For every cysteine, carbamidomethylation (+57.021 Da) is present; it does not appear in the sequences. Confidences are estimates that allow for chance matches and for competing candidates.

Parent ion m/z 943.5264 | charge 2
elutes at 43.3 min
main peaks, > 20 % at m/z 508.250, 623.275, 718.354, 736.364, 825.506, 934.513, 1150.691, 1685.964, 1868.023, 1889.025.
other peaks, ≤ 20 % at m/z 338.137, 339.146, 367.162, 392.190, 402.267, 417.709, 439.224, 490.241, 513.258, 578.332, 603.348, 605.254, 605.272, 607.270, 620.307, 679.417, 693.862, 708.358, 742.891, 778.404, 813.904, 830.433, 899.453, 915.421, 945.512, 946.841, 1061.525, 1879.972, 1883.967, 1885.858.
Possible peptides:
* EAHGLDLPVEPAALAAAIK (prob. 0.90)
Modifications: none
Formula: C85H140N22O26
Share of listed intensity explained: 50%
Backbone bonds with an ion: 7 of 18
Protein: NAD(FAD)-utilizing dehydrogenase (CCNA_00674, A0A0H3C4C5)
Position in protein: 322-340
Taxon: Caulobacter vibrioides
Order taken from the database: E1-A2, H3-L5, P8-E10, P11-A15, A17-K19
Explained peaks:
736.36,b7
623.28,b6
1150.69,y12
1685.96,y17
718.35,b7-H2O
508.25,b5
825.51,y9
934.51,parent-H2O++
402.27,y4
742.89,b15++
605.27,b6-H2O
778.40,b16++
490.24,b5-H2O
1061.53,b10

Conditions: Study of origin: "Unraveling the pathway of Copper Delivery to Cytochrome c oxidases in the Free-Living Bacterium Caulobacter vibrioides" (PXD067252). Organism: Caulobacter vibrioides NA1000. The sample: strain: NA1000; material: whole cells. Digestion was done with trypsin. Instrument = timsTOF Pro.